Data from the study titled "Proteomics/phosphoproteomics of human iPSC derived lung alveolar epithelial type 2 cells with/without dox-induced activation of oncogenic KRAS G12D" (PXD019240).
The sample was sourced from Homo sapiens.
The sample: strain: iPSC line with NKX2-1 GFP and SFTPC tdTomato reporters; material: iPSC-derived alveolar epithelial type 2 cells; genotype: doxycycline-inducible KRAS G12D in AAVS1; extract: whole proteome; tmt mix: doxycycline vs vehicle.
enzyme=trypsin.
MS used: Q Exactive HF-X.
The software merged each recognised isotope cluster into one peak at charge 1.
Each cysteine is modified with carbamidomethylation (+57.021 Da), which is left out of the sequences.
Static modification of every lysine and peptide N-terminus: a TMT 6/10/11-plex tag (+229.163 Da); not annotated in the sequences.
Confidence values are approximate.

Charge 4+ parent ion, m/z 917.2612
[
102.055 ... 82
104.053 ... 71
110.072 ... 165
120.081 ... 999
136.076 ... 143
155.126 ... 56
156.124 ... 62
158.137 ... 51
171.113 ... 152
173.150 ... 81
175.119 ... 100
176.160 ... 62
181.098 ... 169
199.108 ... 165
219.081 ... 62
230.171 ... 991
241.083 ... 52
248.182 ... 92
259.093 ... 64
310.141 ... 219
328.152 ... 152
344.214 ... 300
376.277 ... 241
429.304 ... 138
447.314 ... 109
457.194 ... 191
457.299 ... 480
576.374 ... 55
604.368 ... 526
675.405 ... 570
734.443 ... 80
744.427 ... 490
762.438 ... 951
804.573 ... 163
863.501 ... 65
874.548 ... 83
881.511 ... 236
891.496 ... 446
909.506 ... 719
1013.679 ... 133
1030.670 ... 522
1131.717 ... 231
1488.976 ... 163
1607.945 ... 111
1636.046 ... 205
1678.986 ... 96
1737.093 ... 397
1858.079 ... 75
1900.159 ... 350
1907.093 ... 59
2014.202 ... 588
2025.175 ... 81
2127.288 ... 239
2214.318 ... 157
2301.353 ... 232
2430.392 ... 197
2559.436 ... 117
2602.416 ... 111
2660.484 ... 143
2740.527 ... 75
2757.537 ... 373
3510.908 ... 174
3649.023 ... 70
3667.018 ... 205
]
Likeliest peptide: NLFASFPTEESSINYTFKTPEKAK (very high, 99%)
Theoretical neutral mass: 3665.0164 Da
Matched intensity: 86%
Bond coverage: 22 of 23
Source protein: E3 SUMO-protein ligase RanBP2 (RANBP2, P49792)
Organism: Homo sapiens
Observed mass: 3665.016 Da
Peak assignments: Imm-F 120.081, cleaved tag 230.171, b5 762.438, b6 909.506, y11 2014.202, b4 675.405, b3 604.368, y5 1030.670, b5-H2O 744.427, b2 457.299, b6-H2O 891.496, y9 1737.093, y18 2757.537, y10 1900.159, b1 344.214, y1 376.277, y12 2127.288, a6 881.511, y14 2301.353, y6 1131.717, int. PTE-H2O 310.141, y8 1636.046, y15 2430.392, int. PTEE 457.194, int. PT-H2O 181.098, int. PT 199.108, y7 1488.976, y3 804.573, y13 2214.318, int. PT-CO 171.113, int. PTE 328.152, Imm-Y 136.076, y17 2660.484, a2 429.304, y16 2559.436, y2 447.314, Imm-E 102.055, a5 734.443, y18-NH3 2740.527, int. EE 259.093, a3 576.374, int. EE-H2O 241.083